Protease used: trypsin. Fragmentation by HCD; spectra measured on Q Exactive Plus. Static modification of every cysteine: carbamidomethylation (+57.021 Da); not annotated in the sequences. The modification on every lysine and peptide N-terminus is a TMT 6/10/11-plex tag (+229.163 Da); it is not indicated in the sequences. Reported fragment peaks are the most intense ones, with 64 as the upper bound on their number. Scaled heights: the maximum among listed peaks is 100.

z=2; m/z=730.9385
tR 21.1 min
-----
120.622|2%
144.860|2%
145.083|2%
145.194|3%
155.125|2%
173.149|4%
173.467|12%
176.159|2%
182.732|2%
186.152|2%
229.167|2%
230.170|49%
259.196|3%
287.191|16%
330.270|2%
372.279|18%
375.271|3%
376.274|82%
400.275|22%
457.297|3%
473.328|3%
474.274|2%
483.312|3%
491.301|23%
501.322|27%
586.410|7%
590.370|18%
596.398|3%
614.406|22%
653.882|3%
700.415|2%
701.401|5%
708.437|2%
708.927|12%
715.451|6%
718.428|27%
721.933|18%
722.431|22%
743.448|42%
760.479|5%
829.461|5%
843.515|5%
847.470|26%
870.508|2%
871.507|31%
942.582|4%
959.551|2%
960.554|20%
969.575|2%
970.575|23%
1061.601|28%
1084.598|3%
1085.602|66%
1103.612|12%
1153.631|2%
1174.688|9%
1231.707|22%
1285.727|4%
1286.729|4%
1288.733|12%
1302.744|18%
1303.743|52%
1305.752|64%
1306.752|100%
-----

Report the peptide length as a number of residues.
9 residues.

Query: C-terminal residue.
Residue: lysine (K).

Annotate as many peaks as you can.
376.274 → y1+ +K
491.301 → y2+ +D
590.370 → y3+ +V
718.428 → y4+ +Q
847.470 → y5+ +E
960.554 → y6+ +L
1061.601 → y7+ +T
1174.688 → y8+ +L
287.191 → b1+ +G
400.275 → b2+ +L
501.322 → b3+ +T
614.406 → b4+ +L
743.448 → b5+ +E
871.507 → b6+ +Q
970.575 → b7+ +V
1085.602 → b8+ +D
474.274 → y2-NH3+
700.415 → y4-H2O+
701.401 → y4-NH3+
829.461 → y5-H2O+
483.312 → b3-H2O+
596.398 → b4-H2O+
259.196 → a1+
372.279 → a2+
473.328 → a3+
586.410 → a4+
715.451 → a5+
843.515 → a6+
942.582 → a7+
721.933 → precursor-H2O++
722.431 → precursor-NH3++
230.170 → cleaved tag

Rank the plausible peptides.
GLTLEQVDK
Confidence: almost certain

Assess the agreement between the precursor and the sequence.
By calculation the m/z is 730.9399, which means an error of -1.9 ppm.

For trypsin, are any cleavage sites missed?
Missed cleavages: none.